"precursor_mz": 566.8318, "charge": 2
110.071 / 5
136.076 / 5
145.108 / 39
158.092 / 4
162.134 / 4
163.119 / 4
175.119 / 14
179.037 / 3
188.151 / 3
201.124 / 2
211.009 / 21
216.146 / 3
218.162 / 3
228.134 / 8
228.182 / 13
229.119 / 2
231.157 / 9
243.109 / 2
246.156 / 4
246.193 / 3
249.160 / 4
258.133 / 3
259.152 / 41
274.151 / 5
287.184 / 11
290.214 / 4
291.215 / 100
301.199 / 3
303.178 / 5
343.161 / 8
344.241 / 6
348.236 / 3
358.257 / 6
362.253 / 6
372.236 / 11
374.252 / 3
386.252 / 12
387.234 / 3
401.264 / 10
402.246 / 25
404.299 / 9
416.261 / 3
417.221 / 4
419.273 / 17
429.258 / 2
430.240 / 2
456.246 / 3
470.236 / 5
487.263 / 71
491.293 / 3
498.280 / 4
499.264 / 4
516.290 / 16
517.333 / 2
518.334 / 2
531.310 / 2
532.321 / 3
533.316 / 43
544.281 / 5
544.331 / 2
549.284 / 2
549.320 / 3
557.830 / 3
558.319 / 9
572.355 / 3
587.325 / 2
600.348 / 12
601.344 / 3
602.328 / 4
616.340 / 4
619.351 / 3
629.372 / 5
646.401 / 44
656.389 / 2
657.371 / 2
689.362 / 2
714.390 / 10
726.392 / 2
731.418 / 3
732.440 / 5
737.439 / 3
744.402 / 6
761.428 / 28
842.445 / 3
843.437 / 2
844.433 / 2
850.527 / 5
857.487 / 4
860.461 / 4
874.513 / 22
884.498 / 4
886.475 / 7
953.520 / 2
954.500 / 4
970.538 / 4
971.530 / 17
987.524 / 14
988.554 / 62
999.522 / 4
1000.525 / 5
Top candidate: (+144.10)-NLDINQK(+144.10) (confidence 99%)
Chemical formula: C43[13C]6H85N13[15N]2O15 | Intensity explained: 60% | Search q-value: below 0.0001 | From protein: Coiled-coil domain-containing protein 63 (Ccdc63, Q8CDV6) | Protein positions: 82-88 | Observed mass: 1131.649 Da
Identified fragments: 291.215 y1, 419.273 y2, 533.316 y3, 646.401 y4, 761.428 y5, 874.513 y6, 259.152 b1, 372.236 b2, 487.263 b3, 600.348 b4, 714.390 b5, 842.445 b6, 401.264 y2-18, 402.246 y2-17, 516.290 y3-17, 629.372 y4-17, 744.402 y5-17, 857.487 y6-17, 470.236 b3-17, 231.157 a1, 344.241 a2, 572.355 a4, 557.830 prec-18^2+, 558.319 prec-17^2+, 201.124 internal LD-28, 228.134 internal IN, 229.119 internal LD, 243.109 internal NQ, 343.161 internal DIN, 456.246 internal LDIN, 145.108 intact tag

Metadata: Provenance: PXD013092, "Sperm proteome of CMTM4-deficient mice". Source species: Mus musculus. Conditions of this sample: material: sperm; itraq mix: Cmtm4 knockout and wild type. The sample was digested using trypsin. Spectra were acquired on Q Exactive.